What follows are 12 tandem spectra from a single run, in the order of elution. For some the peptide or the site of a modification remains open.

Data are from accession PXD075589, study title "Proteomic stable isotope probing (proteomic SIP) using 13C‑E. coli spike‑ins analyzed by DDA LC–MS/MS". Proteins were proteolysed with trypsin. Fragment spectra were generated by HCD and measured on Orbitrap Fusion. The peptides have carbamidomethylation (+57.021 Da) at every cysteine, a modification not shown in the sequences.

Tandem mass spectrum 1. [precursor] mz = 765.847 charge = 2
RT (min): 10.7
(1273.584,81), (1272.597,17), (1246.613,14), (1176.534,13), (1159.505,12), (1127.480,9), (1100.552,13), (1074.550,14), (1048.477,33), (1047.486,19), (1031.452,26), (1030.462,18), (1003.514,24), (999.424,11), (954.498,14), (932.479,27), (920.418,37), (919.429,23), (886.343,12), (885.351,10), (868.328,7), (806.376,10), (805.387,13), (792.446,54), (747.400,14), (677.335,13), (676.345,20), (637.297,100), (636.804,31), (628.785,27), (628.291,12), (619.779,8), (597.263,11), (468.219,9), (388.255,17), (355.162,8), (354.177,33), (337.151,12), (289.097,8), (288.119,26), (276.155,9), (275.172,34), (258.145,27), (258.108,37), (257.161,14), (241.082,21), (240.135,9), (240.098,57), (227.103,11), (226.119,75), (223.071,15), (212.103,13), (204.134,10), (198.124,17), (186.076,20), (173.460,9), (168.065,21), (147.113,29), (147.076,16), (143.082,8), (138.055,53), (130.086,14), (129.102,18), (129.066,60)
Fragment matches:
637.30 y10^2+
1273.58 y10
226.12 internal-QP
240.10 b2-H2O
258.11 b2
920.42 y7
275.17 y2
354.18 internal-QPQ
1048.48 y8
147.11 y1
258.15 y2-NH3
628.79 y10-NH3^2+
1031.45 y8-NH3
241.08 b2-NH3
676.35 y5
1030.46 y8-H2O
129.10 y1-H2O
198.12 internal-QP-CO
388.26 y3
257.16 y2-H2O
130.09 y1-NH3
805.39 y6
1176.53 y9
337.15 b3-H2O
628.29 y10-H2O^2+
1159.51 y9-NH3
355.16 b3
289.10 internal-CQ
Shortlist:
1) EQPQQN[Deamidated]ECQIQK (0.85)
2) EQPQQNECQ[Deamidated]IQK (0.05)
3) EQPQQ[Deamidated]NECQIQK (0.05)
These differ only in where the modification sits.
Molecular formula: C61H99N19O25S
Intensity explained: 56%
Neutral mass: 1529.679 Da

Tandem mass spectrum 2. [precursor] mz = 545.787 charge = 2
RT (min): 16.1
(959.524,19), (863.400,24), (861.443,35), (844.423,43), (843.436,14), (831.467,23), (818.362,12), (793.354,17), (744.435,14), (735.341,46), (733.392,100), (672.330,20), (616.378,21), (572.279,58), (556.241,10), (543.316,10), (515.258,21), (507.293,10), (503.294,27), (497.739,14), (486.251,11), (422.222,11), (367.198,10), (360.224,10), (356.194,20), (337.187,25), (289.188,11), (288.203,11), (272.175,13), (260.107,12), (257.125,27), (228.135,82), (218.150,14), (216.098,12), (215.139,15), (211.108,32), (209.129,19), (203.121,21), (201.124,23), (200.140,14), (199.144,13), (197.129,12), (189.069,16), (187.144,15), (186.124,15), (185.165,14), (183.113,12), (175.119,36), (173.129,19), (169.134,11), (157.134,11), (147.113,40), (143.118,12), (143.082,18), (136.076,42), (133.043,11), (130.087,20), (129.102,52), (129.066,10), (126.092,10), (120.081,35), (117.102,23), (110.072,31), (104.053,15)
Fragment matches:
175.12 y1
503.29 y4
831.47 y7
616.38 y5
959.52 y9
189.07 b2
104.05 immonium M
744.44 y6
260.11 b3
Shortlist:
1) MGASQITVQR (0.90)
Molecular formula: C44H79N15O15S
Intensity explained: 13%
Neutral mass: 1089.559 Da

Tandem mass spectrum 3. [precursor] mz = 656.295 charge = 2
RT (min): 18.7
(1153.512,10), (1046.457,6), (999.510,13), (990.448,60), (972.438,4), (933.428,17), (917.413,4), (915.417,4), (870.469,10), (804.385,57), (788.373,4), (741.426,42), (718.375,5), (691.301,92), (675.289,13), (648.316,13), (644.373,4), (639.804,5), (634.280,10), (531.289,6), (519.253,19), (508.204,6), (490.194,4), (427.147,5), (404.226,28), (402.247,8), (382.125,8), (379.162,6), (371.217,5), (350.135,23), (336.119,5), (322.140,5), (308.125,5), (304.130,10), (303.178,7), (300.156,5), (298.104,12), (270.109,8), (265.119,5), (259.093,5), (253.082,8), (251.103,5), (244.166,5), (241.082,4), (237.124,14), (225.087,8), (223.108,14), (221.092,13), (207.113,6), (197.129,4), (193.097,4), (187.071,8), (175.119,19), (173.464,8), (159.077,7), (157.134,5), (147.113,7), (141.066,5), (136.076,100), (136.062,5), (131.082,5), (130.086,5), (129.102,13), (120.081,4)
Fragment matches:
136.08 immonium Y
175.12 y1
237.12 a2
675.29 y5
1046.46 y8
265.12 b2
788.37 y6
917.41 y7
Shortlist:
1) TYEELPENCR at M+1 (0.50)
Neutral mass: 1310.575 Da (M+1 peak)

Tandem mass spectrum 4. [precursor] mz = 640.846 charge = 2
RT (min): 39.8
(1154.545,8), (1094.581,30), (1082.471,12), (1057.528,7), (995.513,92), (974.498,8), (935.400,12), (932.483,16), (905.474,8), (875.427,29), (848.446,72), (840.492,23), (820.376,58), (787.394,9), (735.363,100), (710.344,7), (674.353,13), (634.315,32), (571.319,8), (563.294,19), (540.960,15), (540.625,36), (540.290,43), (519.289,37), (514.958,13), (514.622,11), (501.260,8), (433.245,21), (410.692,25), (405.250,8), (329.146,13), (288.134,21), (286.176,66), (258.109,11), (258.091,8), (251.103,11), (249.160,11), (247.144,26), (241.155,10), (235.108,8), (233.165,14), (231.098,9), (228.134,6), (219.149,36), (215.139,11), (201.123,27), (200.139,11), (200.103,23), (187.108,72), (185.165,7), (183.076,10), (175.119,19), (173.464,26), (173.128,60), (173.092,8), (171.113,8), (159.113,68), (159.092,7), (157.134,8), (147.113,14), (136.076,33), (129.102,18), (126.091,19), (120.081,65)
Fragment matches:
735.36 y7
995.51 y9
848.45 y8
187.11 b2
159.11 a2
286.18 b3
120.08 immonium F
173.13 internal-VT-CO
519.29 y5
219.15 internal-VF-CO
634.32 y6
1094.58 y10
201.12 internal-VT
247.14 internal-VF
433.25 b4
175.12 y1
215.14 internal-IT
405.25 a4
Shortlist:
1) SVVFITDGSVTR (0.99)
Molecular formula: C56H93N15O19
Intensity explained: 55%
Neutral mass: 1279.677 Da

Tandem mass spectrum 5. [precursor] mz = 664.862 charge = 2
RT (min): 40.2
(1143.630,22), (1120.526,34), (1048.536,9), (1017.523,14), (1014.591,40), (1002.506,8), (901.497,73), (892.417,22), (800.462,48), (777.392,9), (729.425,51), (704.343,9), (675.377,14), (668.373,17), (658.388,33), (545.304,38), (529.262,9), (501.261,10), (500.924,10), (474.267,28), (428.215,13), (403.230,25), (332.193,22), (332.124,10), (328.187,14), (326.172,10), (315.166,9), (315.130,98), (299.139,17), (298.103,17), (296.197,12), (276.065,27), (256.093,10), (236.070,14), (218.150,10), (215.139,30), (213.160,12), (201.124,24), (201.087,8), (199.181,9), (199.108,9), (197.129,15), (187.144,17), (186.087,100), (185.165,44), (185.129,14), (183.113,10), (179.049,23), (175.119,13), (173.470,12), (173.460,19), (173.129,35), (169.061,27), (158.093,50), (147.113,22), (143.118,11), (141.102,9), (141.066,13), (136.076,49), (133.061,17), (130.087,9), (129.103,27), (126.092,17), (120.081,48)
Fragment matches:
186.09 b2
315.13 b3
729.43 y8
158.09 a2
800.46 y9
1014.59 y11
545.30 y6
658.39 y7
215.14 internal-LT
474.27 y5
169.06 b2-NH3
129.10 y1-H2O
403.23 y4
201.12 y2-NH3
332.19 y3
1143.63 y12
147.11 y1
187.14 internal-LT-CO
298.10 b3-NH3
197.13 internal-LT-H2O
185.13 internal-AL
428.22 b4
218.15 y2
130.09 y1-NH3
529.26 b5
315.17 y3-NH3
201.09 internal-AE
Shortlist:
1) NAELTAALAAANAK (0.99)
Molecular formula: C56H97N17O20
Intensity explained: 54%
Neutral mass: 1327.709 Da

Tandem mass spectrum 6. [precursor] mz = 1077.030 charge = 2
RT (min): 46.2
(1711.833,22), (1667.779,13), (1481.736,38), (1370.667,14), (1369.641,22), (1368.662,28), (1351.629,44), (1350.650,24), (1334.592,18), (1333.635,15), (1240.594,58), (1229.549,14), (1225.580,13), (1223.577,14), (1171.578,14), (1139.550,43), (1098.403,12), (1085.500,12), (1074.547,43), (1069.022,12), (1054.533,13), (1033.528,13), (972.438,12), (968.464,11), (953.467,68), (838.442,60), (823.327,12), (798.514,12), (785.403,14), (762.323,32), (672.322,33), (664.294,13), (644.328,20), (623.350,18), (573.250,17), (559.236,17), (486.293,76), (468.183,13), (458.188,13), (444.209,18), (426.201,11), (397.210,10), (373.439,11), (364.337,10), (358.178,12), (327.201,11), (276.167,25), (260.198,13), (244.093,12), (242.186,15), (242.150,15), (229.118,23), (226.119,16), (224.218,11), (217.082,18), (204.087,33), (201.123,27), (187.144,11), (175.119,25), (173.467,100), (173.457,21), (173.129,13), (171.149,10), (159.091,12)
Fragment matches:
486.29 y4
953.47 y8
838.44 y7
1240.59 y10
1351.63 y11-NH3
1139.55 y9
1481.74 y12
672.32 b7
1368.66 y11
201.12 a2
1350.65 y11-H2O
229.12 b2
644.33 a7
623.35 y5
217.08 internal-ES
559.24 b6
242.19 y2-H2O
242.15 internal-IQ
1223.58 y10-NH3
785.40 b8
260.20 y2
468.18 internal-N[Deamidated]SQH
1667.78 b15
159.09 immonium W
244.09 internal-EGG
Shortlist:
1) VESEGGLIQTWN[Deamidated]SQHPELK (0.99)
Molecular formula: C94H145N25O33
Intensity explained: 50%
Neutral mass: 2152.045 Da

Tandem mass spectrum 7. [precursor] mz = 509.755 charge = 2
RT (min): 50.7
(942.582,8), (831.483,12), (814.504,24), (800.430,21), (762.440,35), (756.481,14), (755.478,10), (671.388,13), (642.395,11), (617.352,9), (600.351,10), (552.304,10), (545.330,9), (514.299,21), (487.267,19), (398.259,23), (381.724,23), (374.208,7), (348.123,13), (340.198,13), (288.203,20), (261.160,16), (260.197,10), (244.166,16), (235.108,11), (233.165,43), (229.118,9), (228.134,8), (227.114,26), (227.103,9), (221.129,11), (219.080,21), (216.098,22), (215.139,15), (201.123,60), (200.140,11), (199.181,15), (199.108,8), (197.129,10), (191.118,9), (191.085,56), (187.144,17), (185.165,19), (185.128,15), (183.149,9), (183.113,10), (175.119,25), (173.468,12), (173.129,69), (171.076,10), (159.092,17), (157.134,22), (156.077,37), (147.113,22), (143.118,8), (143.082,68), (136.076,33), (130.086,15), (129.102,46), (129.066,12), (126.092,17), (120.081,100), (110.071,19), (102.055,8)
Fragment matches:
120.08 immonium F
191.09 a2
156.08 y1
227.11 y2
800.43 y7
219.08 b2
110.07 immonium H
487.27 y4
671.39 y6
348.12 b3
340.20 y3
600.35 y5
102.06 immonium E
Shortlist:
1) SMEAIFLAH (0.99)
Molecular formula: C46H71N11O13S
Intensity explained: 27%
Neutral mass: 1017.495 Da

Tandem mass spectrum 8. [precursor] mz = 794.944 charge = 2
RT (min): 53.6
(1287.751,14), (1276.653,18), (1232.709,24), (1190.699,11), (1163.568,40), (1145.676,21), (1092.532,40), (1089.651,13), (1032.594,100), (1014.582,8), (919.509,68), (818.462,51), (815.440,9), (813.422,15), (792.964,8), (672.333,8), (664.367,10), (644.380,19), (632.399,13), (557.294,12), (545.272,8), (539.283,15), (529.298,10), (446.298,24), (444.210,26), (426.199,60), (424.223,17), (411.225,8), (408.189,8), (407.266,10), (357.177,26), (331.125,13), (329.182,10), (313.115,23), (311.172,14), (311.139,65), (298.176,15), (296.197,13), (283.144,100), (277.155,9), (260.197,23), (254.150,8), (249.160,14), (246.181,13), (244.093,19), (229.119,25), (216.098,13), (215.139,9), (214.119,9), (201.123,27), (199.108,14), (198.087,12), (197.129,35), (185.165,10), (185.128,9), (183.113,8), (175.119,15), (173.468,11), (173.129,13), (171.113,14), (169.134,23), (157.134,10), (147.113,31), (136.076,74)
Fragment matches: none
Shortlist: unknown
Neutral mass: 1587.873 Da

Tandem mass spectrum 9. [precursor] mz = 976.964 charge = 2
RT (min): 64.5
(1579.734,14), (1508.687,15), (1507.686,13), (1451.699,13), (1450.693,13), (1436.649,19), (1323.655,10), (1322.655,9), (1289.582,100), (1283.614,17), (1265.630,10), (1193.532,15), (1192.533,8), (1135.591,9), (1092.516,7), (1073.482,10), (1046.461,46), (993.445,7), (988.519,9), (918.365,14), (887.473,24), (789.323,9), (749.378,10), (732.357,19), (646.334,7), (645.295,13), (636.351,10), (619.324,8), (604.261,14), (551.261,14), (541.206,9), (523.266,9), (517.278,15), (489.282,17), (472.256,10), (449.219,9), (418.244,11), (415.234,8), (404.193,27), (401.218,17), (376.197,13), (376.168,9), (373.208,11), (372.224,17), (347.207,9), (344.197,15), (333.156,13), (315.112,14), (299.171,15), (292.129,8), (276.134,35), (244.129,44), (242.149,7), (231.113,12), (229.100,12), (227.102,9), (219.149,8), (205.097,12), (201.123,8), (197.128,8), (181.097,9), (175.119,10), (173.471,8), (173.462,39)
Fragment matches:
1289.58 y11
244.13 y2
276.13 internal-GFA
732.36 y6-NH3
1436.65 y12
372.22 y3
489.28 a6
1508.69 y13 M+1
517.28 b6
299.17 b4
315.11 internal-PGC
604.26 internal-PETFE
1507.69 y13
645.30 y11^2+
749.38 y6
227.10 y2-NH3
541.21 internal-PGCPE
1192.53 y10
646.33 b7-H2O
242.15 b3
Shortlist:
1) GAIGFAFPGCPETFEKPQ (0.99)
Molecular formula: C90H129N21O26S
Intensity explained: 42%
Neutral mass: 1951.913 Da

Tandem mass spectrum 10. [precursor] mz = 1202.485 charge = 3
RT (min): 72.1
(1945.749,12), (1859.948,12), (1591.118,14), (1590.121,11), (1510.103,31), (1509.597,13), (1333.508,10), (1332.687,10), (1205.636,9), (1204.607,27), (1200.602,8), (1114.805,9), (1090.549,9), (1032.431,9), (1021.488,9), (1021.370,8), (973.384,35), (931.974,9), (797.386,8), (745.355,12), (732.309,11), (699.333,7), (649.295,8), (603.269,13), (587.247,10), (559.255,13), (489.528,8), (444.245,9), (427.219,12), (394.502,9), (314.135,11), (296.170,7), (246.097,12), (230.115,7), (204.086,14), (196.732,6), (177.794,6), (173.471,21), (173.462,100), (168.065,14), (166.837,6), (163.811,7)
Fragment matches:
973.38 y15^2+
1510.10 y23^2+ M+1
603.27 y5
559.26 a5
1509.60 y23^2+
1945.75 y15
427.22 b4
314.14 b3
732.31 y6
587.25 b5
1032.43 y8
797.39 b7
Shortlist:
1) TPDLCPIFCDYYNPPDECEWHYEPCGNR at M+1 (0.90)
Molecular formula: C157H214N40O51S4
Intensity explained: 31%
Neutral mass: 3604.433 Da (M+1 peak)

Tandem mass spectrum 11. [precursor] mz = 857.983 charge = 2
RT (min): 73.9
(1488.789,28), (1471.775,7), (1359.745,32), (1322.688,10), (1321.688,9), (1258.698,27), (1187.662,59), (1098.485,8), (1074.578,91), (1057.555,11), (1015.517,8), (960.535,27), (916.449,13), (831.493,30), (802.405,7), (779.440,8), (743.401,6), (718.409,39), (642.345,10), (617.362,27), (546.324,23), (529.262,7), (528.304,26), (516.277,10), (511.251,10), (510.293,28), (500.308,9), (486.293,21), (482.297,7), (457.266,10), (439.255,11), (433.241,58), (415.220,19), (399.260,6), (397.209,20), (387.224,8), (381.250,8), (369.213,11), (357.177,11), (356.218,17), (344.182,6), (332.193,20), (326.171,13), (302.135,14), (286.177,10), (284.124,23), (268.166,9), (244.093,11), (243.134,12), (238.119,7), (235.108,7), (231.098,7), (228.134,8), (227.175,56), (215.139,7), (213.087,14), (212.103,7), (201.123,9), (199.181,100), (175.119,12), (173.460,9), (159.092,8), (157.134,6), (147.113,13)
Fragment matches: none
Shortlist: unidentified
Neutral mass: 1713.951 Da

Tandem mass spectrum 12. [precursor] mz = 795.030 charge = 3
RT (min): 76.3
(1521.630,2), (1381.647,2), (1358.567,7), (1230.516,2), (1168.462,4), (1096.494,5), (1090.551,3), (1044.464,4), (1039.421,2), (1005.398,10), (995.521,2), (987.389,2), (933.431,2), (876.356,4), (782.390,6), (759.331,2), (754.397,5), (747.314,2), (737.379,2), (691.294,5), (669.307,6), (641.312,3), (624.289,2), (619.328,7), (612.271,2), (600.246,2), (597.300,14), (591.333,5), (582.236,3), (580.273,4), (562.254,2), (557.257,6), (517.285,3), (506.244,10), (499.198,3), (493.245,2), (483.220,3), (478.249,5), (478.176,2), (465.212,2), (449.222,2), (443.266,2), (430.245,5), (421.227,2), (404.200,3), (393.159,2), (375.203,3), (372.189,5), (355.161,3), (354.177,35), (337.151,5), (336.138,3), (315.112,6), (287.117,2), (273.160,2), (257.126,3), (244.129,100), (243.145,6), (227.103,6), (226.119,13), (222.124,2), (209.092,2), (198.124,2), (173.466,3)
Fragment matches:
244.13 y2
354.18 y3-H2O
597.30 y5
226.12 y2-H2O
506.24 b5
619.33 b6
315.11 internal-PGC
782.39 b7
227.10 y2-NH3
1096.49 b10
691.29 internal-PSTFEE
478.25 a5
591.33 a6
372.19 y3
754.40 a7
580.27 y5-NH3
375.20 b4
257.13 internal-QQ
499.20 internal-PGCPS
336.14 internal-FGM
355.16 y3-NH3
483.22 y4-NH3
562.25 internal-PSTFE
449.22 internal-IFGM
478.18 internal-YPGC
600.25 internal-PGCPST
Shortlist:
1) GIFGMIYPGCPSTFEEPQQPQ (0.90)
Molecular formula: C107H155N25O33S2
Intensity explained: 69%
Neutral mass: 2382.068 Da